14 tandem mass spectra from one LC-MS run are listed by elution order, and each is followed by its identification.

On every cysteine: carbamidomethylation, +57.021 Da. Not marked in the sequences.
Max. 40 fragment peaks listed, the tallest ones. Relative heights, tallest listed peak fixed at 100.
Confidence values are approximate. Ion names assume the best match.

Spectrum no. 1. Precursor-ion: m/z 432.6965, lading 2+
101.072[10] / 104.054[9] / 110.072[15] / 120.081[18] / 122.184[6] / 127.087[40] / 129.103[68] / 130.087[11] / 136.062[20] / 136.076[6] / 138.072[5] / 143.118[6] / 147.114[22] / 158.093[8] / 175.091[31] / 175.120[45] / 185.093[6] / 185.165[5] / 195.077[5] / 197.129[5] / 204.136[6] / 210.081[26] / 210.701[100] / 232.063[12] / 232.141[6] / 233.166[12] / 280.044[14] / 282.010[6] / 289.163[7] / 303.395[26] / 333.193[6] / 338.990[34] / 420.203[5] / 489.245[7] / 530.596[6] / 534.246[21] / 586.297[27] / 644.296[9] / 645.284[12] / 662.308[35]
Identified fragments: 175.120 y1 +R; 289.163 y2 +N; 420.203 y3 +M; 534.246 y4 +N; 662.308 y5 +Q; 158.093 y1-NH3; 645.284 y5-NH3; 175.091 a2; 101.072 imm(Q); 104.054 imm(M)
Suggested sequence: AMQNMNR 0.99
Formula: C32H57N13O11S2; Calculated mass: 863.3742 Da; Mass error: +4.9 ppm; Taxon: Drosophila melanogaster

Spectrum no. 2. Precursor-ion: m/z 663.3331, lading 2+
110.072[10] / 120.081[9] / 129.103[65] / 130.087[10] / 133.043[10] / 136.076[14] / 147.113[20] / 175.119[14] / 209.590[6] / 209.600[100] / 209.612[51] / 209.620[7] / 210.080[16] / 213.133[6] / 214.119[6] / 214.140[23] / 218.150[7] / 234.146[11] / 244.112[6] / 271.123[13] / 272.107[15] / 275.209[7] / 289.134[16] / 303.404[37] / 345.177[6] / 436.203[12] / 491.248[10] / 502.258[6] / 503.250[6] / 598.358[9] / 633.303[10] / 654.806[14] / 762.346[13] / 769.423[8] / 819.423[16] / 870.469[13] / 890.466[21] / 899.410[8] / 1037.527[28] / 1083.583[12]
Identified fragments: 147.113 y1 +K; 234.146 y2 +S; 491.248 y4 +QE; 819.423 y7 +SQI; 890.466 y8 +A; 1037.527 y9 +F; 289.134 b2 +CK; 436.203 b3 +F; 129.103 y1-H2O; 130.087 y1-NH3; 345.177 y3-H2O; 271.123 b2-H2O; 272.107 b2-NH3; 133.043 a1; 120.081 imm(F)
Suggested sequence: CKFASQIQESK 0.99
Formula: C56H92N16O19S; Calculated mass: 1324.6445 Da; Mass error: +5.4 ppm; Taxon: Drosophila melanogaster

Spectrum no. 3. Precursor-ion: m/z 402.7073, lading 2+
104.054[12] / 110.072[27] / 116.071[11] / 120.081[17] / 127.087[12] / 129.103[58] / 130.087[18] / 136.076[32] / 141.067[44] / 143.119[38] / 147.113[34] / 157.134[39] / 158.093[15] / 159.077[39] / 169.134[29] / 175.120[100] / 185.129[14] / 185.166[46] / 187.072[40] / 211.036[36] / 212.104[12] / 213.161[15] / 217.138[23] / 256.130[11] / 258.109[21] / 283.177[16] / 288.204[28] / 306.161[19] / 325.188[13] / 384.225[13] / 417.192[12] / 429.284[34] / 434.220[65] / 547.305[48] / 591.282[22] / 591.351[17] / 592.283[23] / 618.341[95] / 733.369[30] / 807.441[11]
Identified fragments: 175.120 y1 +R; 306.161 y2 +M; 434.220 y3 +Q; 547.305 y4 +L; 618.341 y5 +A; 733.369 y6 +D; 187.072 b2 +AD; 258.109 b3 +A; 158.093 y1-NH3; 417.192 y3-NH3; 159.077 a2; 157.134 internal AL-CO; 185.129 internal AL; 104.054 imm(M)
Suggested sequence: ADALQMR 0.99
Formula: C32H57N11O11S; Calculated mass: 803.3960 Da; Mass error: +5.1 ppm

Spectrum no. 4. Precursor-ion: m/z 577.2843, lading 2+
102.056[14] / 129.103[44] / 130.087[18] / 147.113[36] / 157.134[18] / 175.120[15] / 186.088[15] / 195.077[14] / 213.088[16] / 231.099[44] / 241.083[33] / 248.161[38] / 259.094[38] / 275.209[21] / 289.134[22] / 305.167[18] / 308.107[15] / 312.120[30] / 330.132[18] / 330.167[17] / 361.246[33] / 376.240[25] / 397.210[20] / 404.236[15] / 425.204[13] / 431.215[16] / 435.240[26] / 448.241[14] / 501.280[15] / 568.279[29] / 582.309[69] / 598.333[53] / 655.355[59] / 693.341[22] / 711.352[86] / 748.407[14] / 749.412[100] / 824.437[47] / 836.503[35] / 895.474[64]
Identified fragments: 147.113 y1 +K; 275.209 y2 +K; 435.240 y3 +C; 582.309 y4 +F; 711.352 y5 +E; 824.437 y6 +L; 895.474 y7 +A; 448.241 y7^2; 259.094 b2 +EE; 330.132 b3 +A; 129.103 y1-H2O; 130.087 y1-NH3; 693.341 y5-H2O; 241.083 b2-H2O; 312.120 b3-H2O; 425.204 b4-H2O; 102.056 a1; 231.099 a2; 568.279 precursor-H2O^2; 289.134 internal CK; 308.107 internal FC
Suggested sequence: EEALEFCKK 0.99
Formula: C50H80N12O17S; Calculated mass: 1152.5485 Da; Mass error: +4.8 ppm; Taxon: Drosophila melanogaster

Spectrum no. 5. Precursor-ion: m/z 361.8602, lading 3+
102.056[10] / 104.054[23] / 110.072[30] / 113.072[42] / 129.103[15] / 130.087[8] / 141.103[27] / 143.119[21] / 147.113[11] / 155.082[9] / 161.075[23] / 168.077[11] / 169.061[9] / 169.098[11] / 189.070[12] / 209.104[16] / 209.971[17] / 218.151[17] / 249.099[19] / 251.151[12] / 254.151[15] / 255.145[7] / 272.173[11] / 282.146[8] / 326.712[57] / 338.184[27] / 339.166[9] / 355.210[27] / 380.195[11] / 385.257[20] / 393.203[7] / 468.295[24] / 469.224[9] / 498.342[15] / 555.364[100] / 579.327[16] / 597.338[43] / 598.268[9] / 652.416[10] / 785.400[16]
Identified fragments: 147.113 y1 +K; 218.151 y2 +A; 355.210 y3 +H; 468.295 y4 +L; 597.338 y5 +E; 785.400 y7 +GM; 393.203 y7^2; 129.103 y1-H2O; 130.087 y1-NH3; 579.327 y5-H2O; 168.077 b2-H2O; 169.061 b2-NH3; 282.146 b3-NH3; 338.184 b4-H2O; 339.166 b4-NH3; 598.268 b6-H2O; 380.195 internal ELH; 102.056 imm(E); 104.054 imm(M); 110.072 imm(H)
Suggested sequence: QGIGMELHAK 0.99
Formula: C46H78N14O14S; Calculated mass: 1082.5543 Da; Mass error: +4.2 ppm; Taxon: Drosophila melanogaster

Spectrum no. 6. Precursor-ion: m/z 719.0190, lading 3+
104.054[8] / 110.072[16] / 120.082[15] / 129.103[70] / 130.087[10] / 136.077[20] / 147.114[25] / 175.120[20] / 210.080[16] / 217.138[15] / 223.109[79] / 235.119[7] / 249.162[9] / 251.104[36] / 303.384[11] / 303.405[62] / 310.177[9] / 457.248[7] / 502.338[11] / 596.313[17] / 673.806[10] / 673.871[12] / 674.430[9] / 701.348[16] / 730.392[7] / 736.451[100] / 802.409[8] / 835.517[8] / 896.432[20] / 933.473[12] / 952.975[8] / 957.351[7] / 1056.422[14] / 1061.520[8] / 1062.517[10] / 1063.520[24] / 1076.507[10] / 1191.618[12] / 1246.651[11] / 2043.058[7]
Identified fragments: 175.120 y1 +R; 502.338 y4 +TII; 736.451 y6 +PH; 835.517 y7 +V; 1246.651 y10 +NCH; 802.409 y13^2 +GYH; 896.432 y15^2 +GM; 952.975 y16^2 +I; 251.104 b2 +SY; 223.109 a2; 235.119 internal PH; 104.054 imm(M); 110.072 imm(H); 136.077 imm(Y)
Suggested sequence: SYIGMGYHNCHVPHTIIR 0.90
Formula: C95H143N29O25S2; Calculated mass: 2154.0251 Da; Mass error: +4.7 ppm; Taxon: Drosophila melanogaster

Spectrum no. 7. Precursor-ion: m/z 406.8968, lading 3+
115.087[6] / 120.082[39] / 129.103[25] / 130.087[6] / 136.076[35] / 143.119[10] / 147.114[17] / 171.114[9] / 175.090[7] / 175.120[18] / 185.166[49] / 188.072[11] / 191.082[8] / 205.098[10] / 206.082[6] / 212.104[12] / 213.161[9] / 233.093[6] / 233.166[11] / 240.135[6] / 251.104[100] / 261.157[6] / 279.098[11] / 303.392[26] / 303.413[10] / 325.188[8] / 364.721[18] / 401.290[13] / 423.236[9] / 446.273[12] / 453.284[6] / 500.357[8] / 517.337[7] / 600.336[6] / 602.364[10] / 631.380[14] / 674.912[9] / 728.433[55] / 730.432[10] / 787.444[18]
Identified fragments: 147.114 y1 +K; 517.337 y4 +LKE; 631.380 y5 +N; 728.433 y6 +P; 364.721 y6^2; 279.098 b2 +DY; 129.103 y1-H2O; 130.087 y1-NH3; 251.104 a2; 185.166 internal VI-CO; 212.104 internal PN; 213.161 internal VI; 325.188 internal IPN; 453.284 internal PNLK; 136.076 imm(Y)
Suggested sequence: DYVIPNLKEK 0.99
Formula: C56H91N13O17; Calculated mass: 1217.6656 Da; Mass error: +2.4 ppm; Taxon: Drosophila melanogaster

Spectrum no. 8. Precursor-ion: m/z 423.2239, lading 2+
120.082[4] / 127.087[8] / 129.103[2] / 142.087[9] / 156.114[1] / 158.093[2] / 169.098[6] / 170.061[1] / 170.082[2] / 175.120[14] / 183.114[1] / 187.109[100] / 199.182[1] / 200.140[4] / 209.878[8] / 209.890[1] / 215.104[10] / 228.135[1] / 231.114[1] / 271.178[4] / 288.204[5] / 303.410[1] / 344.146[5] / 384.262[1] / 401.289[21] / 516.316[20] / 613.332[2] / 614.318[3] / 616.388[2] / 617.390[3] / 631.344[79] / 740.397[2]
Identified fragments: 175.120 y1 +R; 288.204 y2 +L; 401.289 y3 +L; 516.316 y4 +D; 631.344 y5 +D; 215.104 b2 +DV; 158.093 y1-NH3; 271.178 y2-NH3; 384.262 y3-NH3; 613.332 y5-H2O; 614.318 y5-NH3; 187.109 a2; 344.146 internal DDL
Suggested sequence: DVDDLLR 0.99
Formula: C35H60N10O14; Calculated mass: 844.4290 Da; Mass error: +5.0 ppm; Taxon: Drosophila melanogaster

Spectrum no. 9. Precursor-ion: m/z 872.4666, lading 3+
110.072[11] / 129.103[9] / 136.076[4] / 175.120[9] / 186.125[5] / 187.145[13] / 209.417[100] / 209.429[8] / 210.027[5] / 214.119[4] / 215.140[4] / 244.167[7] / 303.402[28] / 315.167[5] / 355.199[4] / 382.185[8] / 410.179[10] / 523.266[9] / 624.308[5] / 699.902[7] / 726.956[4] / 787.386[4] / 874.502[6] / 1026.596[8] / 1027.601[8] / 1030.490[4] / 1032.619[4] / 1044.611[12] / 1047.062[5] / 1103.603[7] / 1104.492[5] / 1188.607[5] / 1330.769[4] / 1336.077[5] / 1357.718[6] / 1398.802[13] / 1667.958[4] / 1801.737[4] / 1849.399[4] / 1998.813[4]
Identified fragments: 175.120 y1 +R; 874.502 y7; 1044.611 y9 +GL; 1398.802 y12 +PEK; 699.902 y12^2; 1047.062 y18^2; 1103.603 y19^2 +L; 410.179 b4; 523.266 b5 +L; 624.308 b6 +T; 787.386 b7 +Y; 1104.492 b10 +SET; 1026.596 y9-H2O; 382.185 a4; 315.167 internal EKG; 355.199 internal PEK; 110.072 imm(H); 136.076 imm(Y); 1027.601 y9-H2O 13C
Suggested sequence: SNAHLTYSETLPEKGLSKEEILR 0.90
Formula: C114H187N31O39; Calculated mass: 2614.3602 Da; Mass error: +6.8 ppm; Taxon: Drosophila melanogaster

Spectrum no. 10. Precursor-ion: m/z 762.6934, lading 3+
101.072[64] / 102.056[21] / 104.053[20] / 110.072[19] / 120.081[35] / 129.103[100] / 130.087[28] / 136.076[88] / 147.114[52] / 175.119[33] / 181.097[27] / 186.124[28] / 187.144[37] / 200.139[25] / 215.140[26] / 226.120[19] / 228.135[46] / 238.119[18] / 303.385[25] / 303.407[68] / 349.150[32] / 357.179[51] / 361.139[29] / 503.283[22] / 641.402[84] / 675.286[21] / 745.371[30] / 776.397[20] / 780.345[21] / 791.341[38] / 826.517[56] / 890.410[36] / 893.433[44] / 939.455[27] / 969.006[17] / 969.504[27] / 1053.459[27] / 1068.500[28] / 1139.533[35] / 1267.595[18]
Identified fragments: 147.114 y1 +K; 503.283 y4 +NEI; 776.397 y6 +CL; 939.455 y7 +Y; 1068.500 y8 +E; 1139.533 y9 +A; 1267.595 y10 +Q; 791.341 b7; 890.410 b8 +V; 129.103 y1-H2O; 130.087 y1-NH3; 101.072 a1; 357.179 internal VEQ; 102.056 imm(E); 110.072 imm(H); 136.076 imm(Y)
Suggested sequence: QHQNPDAVEQAEYCLNEIK 0.99
Formula: C96H148N28O35S; Calculated mass: 2285.0383 Da; Mass error: +8.8 ppm; Taxon: Drosophila melanogaster

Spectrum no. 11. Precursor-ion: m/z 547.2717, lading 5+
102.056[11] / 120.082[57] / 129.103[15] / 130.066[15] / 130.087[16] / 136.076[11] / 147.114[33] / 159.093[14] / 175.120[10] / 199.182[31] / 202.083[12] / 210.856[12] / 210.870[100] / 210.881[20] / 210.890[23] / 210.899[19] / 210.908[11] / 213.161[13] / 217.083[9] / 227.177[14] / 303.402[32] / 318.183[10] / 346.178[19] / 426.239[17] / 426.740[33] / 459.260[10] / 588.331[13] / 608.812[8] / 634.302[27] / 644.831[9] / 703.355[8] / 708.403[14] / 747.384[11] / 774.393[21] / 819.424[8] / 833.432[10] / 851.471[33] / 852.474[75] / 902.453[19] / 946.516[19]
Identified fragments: 175.120 y1 +R; 588.331 y4 +HLY; 703.355 y5 +D; 774.393 y6 +A; 902.453 y7 +Q; 608.812 y10^2 +SNL; 227.177 b2 +LL; 199.182 a2; 102.056 imm(E); 136.076 imm(Y); 159.093 imm(W)
Suggested sequence: LLCNGDKWESEIASNLQADHLYR 0.90
Formula: C118H182N34O39S; Calculated mass: 2731.3024 Da; Mass error: +7.2 ppm; Taxon: Drosophila melanogaster

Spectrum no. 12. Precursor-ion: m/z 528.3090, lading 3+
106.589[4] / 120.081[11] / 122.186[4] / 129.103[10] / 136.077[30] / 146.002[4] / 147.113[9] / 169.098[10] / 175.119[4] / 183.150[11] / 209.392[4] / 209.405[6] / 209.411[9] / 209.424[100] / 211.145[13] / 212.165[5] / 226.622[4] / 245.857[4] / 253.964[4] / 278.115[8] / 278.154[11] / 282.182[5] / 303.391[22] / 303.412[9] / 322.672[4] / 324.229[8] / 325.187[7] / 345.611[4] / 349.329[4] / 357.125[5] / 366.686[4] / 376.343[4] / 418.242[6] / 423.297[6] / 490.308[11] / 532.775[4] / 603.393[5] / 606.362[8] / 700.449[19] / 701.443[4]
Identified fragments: 147.113 y1 +K; 278.154 y2 +M; 490.308 y4 +LV; 603.393 y5 +L; 700.449 y6 +P; 169.098 b2 +AP; 282.182 b3 +L; 606.362 b6 +PLN; 129.103 y1-H2O; 324.229 internal LPL; 325.187 internal PLN; 423.297 internal PLLV; 136.077 imm(Y)
Suggested sequence: APLPLNYNPLLVMK 0.99
Formula: C75H123N17O18S; Calculated mass: 1581.8953 Da; Mass error: +6.2 ppm; Taxon: Drosophila melanogaster

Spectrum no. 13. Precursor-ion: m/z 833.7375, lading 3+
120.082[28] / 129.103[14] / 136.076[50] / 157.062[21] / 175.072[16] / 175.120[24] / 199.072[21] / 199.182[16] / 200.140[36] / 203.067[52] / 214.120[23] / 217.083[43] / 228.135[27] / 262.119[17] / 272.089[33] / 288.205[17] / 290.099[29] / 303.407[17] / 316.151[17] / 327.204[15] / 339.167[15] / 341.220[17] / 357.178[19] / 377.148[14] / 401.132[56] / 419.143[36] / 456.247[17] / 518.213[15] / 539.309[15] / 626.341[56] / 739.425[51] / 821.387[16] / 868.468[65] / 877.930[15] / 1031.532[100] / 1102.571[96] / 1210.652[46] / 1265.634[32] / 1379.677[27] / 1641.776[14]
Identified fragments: 175.120 y1 +R; 288.205 y2 +I; 539.309 y4 +NH; 626.341 y5 +S; 739.425 y6 +L; 868.468 y7 +E; 1031.532 y8 +Y; 1102.571 y9 +A; 1265.634 y10 +Y; 1379.677 y11 +N; 1641.776 y13 +DF; 821.387 y13^2; 877.930 y14^2 +L; 203.067 b2 +SD; 290.099 b3 +S; 419.143 b4 +E; 518.213 b5 +V; 272.089 b3-H2O; 401.132 b4-H2O; 175.072 a2; 199.072 internal SE-H2O; 200.140 internal NL-CO; 214.120 internal VN; 217.083 internal SE; 228.135 internal NL; 262.119 internal FN; 316.151 internal SEV; 327.204 internal VNL; 341.220 internal NLL; 377.148 internal DFN; 456.247 internal EVNL; 120.082 imm(F); 136.076 imm(Y)
Suggested sequence: SDSEVNLLDFNYAYELSNHIR 0.99
Formula: C110H163N29O38; Calculated mass: 2498.1714 Da; Mass error: +7.7 ppm; Taxon: Drosophila melanogaster

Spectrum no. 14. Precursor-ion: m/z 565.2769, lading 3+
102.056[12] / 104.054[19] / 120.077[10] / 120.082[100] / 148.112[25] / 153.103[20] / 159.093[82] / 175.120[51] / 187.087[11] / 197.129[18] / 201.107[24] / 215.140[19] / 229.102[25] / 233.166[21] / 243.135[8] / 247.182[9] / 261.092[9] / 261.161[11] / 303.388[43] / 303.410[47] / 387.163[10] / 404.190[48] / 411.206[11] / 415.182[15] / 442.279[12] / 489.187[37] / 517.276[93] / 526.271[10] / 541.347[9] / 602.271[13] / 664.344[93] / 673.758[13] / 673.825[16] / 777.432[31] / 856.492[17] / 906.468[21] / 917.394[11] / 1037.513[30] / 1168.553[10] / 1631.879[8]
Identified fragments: 175.120 y1 +R; 404.190 y3 +ND; 517.276 y4 +L; 664.344 y5 +F; 777.432 y6 +L; 906.468 y7 +E; 1037.513 y8 +M; 1168.553 y9 +M; 243.135 b2 +EI; 526.271 b4 +WP; 917.394 b7 +MME; 387.163 y3-NH3; 411.206 b3-H2O; 102.056 a1; 215.140 a2; 201.107 internal PM-CO; 229.102 internal PM; 233.166 internal LF-CO; 261.092 internal ME; 261.161 internal LF; 415.182 internal WPM; 489.187 internal PMME; 602.271 internal PMMEL; 104.054 imm(M); 120.082 imm(F); 159.093 imm(W)
Suggested sequence: EIWPMMELFLNDR 0.99
Formula: C77H116N18O21S2; Calculated mass: 1692.8004 Da; Mass error: +5.0 ppm; Taxon: Drosophila melanogaster

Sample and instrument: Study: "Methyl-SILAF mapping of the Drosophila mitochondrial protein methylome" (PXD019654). The sample originates from Drosophila melanogaster. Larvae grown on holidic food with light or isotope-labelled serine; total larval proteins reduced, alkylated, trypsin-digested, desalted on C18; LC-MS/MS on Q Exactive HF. The digesting enzyme was trypsin. The technique used to fragment the peptides was HCD.